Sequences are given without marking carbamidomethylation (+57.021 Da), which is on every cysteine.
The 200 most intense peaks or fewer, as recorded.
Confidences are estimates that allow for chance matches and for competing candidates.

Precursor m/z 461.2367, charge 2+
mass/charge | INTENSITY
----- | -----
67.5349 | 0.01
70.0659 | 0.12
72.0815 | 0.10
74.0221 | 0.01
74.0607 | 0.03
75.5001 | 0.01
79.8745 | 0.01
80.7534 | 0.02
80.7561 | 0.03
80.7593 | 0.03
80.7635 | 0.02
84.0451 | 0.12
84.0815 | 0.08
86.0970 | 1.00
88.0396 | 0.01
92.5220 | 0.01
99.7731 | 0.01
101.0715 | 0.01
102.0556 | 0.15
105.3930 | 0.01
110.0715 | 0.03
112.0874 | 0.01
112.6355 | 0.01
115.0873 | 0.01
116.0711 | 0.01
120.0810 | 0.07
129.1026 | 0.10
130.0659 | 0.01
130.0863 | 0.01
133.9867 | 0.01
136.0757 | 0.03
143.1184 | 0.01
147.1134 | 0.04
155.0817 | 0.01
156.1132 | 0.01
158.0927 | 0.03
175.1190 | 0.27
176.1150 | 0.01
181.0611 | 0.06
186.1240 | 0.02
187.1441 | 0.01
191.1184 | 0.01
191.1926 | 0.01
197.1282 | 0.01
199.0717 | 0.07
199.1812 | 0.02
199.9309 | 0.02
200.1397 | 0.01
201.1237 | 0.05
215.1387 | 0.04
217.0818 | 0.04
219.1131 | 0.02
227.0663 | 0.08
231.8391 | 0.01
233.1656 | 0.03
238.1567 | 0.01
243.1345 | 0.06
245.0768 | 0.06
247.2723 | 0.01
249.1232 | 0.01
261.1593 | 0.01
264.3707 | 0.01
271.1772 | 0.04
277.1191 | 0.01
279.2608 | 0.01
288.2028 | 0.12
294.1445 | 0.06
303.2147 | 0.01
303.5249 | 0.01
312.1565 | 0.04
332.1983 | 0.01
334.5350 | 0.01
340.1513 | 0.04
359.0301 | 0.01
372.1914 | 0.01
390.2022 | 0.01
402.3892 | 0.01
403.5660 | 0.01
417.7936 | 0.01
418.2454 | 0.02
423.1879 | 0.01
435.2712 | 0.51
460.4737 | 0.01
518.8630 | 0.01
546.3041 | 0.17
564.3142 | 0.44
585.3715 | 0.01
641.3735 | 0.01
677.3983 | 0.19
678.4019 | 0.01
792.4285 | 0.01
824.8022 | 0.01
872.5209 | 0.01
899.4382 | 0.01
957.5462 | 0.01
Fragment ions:
m/z 84.0451: imm. E-H2O
m/z 86.0970: imm. L/I
m/z 88.0396: imm. D
m/z 102.0556: a1
m/z 112.0874: imm. R-NH3
m/z 120.0810: imm. F
m/z 158.0927: y1-NH3
m/z 175.1190: y1
m/z 215.1387: int. LE-CO
m/z 217.0818: a2
m/z 227.0663: b2-H2O
m/z 233.1656: int. FL-CO
m/z 243.1345: int. LE
m/z 245.0768: b2
m/z 249.1232: int. EF-CO
m/z 261.1593: int. FL
m/z 271.1772: y2-NH3
m/z 277.1191: int. EF
m/z 288.2028: y2
m/z 340.1513: b3-H2O
m/z 372.1914: int. LEF-H2O
m/z 390.2022: int. LEF
m/z 418.2454: y3-NH3
m/z 435.2712: y3
m/z 546.3041: y4-H2O
m/z 564.3142: y4
m/z 677.3983: y5
m/z 678.4019: y5 iso1
m/z 792.4285: y6
Proposed sequence: EDLEFLR
Match confidence: 0.99
Modifications: none | Calculated monoisotopic mass: 920.4603 Da | Explained intensity: 73% | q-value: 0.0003 | From protein: Putative neuronal calcium sensor (A0A3Q0KH73) | Protein's organism: Schistosoma mansoni | Neutral mass: 920.459 Da | Residues whose order the peaks leave open: none

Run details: organism=Schistosoma mansoni. Cleaved with trypsin.